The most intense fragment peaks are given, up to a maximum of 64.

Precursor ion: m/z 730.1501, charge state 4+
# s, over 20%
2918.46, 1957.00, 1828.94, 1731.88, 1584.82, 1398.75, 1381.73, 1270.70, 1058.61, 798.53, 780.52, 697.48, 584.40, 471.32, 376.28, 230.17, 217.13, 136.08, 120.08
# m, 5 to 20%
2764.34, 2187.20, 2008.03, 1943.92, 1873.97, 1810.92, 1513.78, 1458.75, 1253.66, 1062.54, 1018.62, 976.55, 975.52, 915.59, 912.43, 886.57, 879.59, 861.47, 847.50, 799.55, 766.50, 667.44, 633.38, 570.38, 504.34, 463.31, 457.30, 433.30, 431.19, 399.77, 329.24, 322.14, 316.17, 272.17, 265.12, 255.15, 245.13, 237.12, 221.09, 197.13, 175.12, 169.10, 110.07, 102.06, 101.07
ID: [TMT6plex]-VAALLTYGAPFADQPDGDRFVVIPR
Confidence in the match: high
Formula: C132[13C]4H210N33[15N]O37; Monoisotopic mass: 2916.5701 Da; Precursor error: +0.4 ppm; Matched intensity: 74%; Bonds covered: 17 of 24; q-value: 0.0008; Neutral mass: 2916.571 Da; Stretches of unproven order: P15-D16, G17-D18, R19-I23
Fragment ions:
m/z 136.08: imm. Y
m/z 1828.94: y16
m/z 584.40: b4
m/z 1398.75: y12
m/z 780.52: b6-H2O
m/z 1058.61: y9
m/z 697.48: b5
m/z 471.32: b3
m/z 120.08: imm. F
m/z 798.53: b6
m/z 230.17: cleaved tag
m/z 1731.88: y15
m/z 1584.82: y14
m/z 1957.00: y18
m/z 1381.73: y12-NH3
m/z 217.13: PF-CO internal
m/z 1270.70: y11
m/z 886.57: y7
m/z 175.12: y1
m/z 272.17: y2
m/z 1018.62: b8
m/z 245.13: PF internal
m/z 255.15: y2-NH3
m/z 1253.66: y11-NH3
m/z 1513.78: y13
m/z 329.24: b1
m/z 322.14: TYG internal
m/z 237.12: TY-CO internal
m/z 221.09: YG internal
m/z 431.19: PFAD internal
m/z 316.17: APF internal
m/z 169.10: AP internal
m/z 101.07: imm. Q
m/z 1810.92: y16-H2O
m/z 265.12: TY internal

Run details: The sample derives from Cupriavidus necator H16. Cells lysed in urea or heated over a 30–100 °C gradient then lysed; tryptic digestion, TMT-10plex labelling for thermal profiling; nano-LC C18, 300 min gradient; Q Exactive positive mode, top-12 DDA HCD; MaxQuant search. Experimental condition: strain: H16; material: cells. The protein sample was treated with trypsin for digestion. Mass spectrometer used: Q Exactive. Peaks come from MaxQuant's processed lists, in which most multiply charged fragments are given as 1+.